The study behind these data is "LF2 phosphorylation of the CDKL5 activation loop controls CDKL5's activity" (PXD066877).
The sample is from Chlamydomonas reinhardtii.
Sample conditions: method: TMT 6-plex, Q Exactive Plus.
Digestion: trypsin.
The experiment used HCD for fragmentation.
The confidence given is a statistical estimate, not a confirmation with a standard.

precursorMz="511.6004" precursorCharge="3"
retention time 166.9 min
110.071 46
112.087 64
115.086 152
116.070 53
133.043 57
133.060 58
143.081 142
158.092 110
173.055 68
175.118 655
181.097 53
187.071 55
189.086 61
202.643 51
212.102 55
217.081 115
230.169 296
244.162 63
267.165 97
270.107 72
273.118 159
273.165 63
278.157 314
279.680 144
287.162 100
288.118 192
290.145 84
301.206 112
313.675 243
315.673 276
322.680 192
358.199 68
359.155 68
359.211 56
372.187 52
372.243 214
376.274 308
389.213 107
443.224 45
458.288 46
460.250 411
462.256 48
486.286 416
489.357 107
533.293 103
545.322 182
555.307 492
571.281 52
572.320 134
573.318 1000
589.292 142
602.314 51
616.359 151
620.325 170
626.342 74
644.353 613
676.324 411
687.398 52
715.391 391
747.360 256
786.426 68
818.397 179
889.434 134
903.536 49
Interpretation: [+229.1629]-AANSAAAASEAVDR (99%)
Mods: a TMT 6/10/11-plex tag on the N-terminus | Molecular formula: C59[13C]4H106N19[15N]O24 | Intensity explained: 72% | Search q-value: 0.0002 | Protein's organism: Chlamydomonas reinhardtii | Residues whose order the peaks leave open: none
Ions assigned: 112.087 [imm(R-NH3)], 115.086 [internal AA-CO], 143.081 [internal AA], 158.092 [y1-NH3+], 175.118 [y1+], 189.086 [internal SE-CO], 217.081 [internal SE], 230.169 [cleaved tag], 270.107 [internal ASE-H2O], 273.118 [y2-NH3+], 288.118 [internal ASE], 290.145 [y2+], 301.206 [b1+], 359.155 [internal AASE], 372.187 [y3-NH3+], 372.243 [b2+], 389.213 [y3+], 443.224 [y4-NH3+], 458.288 [a3+], 460.250 [y4+], 486.286 [b3+], 545.322 [a4+], 555.307 [b4-H2O+], 571.281 [y5-H2O+], 573.318 [b4+], 589.292 [y5+], 616.359 [a5+], 626.342 [b5-H2O+], 644.353 [b5+], 676.324 [y6+], 687.398 [a6+], 715.391 [b6+], 747.360 [y7+], 786.426 [b7+], 818.397 [y8+], 889.434 [y9+]